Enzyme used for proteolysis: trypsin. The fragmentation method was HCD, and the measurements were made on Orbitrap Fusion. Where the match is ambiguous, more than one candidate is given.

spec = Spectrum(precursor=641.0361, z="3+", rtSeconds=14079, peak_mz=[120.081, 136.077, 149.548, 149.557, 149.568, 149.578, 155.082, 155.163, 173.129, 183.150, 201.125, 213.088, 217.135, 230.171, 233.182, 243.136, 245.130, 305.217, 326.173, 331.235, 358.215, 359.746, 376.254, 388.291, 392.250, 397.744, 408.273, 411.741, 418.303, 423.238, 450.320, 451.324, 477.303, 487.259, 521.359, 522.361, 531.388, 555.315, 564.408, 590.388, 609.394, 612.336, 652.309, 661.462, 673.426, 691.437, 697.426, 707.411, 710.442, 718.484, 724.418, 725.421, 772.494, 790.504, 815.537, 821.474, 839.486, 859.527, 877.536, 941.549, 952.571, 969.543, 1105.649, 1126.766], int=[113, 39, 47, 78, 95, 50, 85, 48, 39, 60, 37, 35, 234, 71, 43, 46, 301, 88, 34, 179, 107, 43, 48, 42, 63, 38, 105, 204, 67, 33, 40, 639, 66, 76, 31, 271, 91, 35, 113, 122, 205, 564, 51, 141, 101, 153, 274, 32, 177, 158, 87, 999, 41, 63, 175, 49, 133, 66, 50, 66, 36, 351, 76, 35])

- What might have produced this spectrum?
  [TMTpro]-SYGIPFIETSAK[TMTpro] [almost certain]

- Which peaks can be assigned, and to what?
  y(1) = 451.324 | y(2) = 522.361 | y(3) = 609.394 | y(4) = 710.442 | y(5) = 839.486 | y(6) = 952.571 | b(1) = 392.250 | b(2) = 555.315 | b(3) = 612.336 | b(4) = 725.421 | b(6) = 969.543 | y(5)-H2O = 821.474 | b(4)-H2O = 707.411 | a(4) = 697.426 | a(6) = 941.549 | internal PF-CO = 217.135 | internal IE = 243.136 | internal PF = 245.130 | internal IPF = 358.215 | internal PFIE = 487.259 | F immonium = 120.081 | Y immonium = 136.077 | cleaved tag = 305.217
Probable second peptide in the scan: [TMTpro]-ATLTVSLDPGPLK[TMTpro] (3+, m/z 640.73): b(2) = 477.303 | y(2) = 564.408 | b(3) = 590.388 | y(3) = 661.462 | b(4) = 691.437 | y(4) = 718.484 | b(5) = 790.504 | y(5) = 815.537 | b(6) = 877.536 | b(8) = 1105.649